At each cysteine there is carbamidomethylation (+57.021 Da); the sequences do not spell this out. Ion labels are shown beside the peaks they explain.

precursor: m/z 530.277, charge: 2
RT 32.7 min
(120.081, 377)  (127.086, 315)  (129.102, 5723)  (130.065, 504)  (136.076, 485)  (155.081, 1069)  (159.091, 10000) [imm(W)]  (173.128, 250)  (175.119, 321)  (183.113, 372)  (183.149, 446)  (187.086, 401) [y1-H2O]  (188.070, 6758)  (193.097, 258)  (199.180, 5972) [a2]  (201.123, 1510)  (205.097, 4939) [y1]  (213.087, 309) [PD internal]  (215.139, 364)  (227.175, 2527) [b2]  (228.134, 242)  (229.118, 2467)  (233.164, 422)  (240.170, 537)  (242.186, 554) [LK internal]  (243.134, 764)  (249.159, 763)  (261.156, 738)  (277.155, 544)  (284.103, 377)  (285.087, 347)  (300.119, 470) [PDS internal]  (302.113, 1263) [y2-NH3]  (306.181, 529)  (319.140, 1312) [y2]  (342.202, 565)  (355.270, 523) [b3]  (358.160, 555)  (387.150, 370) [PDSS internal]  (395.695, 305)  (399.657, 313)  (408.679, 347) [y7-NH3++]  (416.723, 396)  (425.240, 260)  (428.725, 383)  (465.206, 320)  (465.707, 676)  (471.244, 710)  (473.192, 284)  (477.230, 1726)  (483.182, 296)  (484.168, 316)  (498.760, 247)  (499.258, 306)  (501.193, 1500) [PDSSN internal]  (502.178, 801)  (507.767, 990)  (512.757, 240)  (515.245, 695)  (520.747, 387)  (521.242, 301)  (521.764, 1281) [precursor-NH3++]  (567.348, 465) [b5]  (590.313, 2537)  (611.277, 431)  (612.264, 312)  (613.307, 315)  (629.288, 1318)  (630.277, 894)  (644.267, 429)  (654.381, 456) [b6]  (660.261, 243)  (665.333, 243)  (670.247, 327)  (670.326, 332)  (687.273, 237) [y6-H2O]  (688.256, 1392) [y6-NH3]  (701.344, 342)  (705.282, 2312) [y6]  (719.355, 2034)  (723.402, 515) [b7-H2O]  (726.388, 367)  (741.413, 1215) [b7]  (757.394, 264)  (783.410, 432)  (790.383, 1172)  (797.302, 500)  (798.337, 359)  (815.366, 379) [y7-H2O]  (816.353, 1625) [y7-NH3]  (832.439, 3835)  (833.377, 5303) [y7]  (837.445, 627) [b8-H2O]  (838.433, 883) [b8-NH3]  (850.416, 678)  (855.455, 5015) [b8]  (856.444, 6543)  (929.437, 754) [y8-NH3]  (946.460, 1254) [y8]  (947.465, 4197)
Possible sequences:
1. LLKPDSSNW 0.99
Molecular formula: C48H74N12O15
Theoretical neutral mass: 1058.5397 Da
Explained intensity: 45%
Cleavages seen: 7 of 8
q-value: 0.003
Observed mass: 1058.539 Da
Peptide ends: one end was not made by the enzyme

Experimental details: The sample originates from Arabidopsis thaliana. Digestion enzyme: trypsin. Mass spectrometer Orbitrap Fusion Lumos, fragmentation HCD.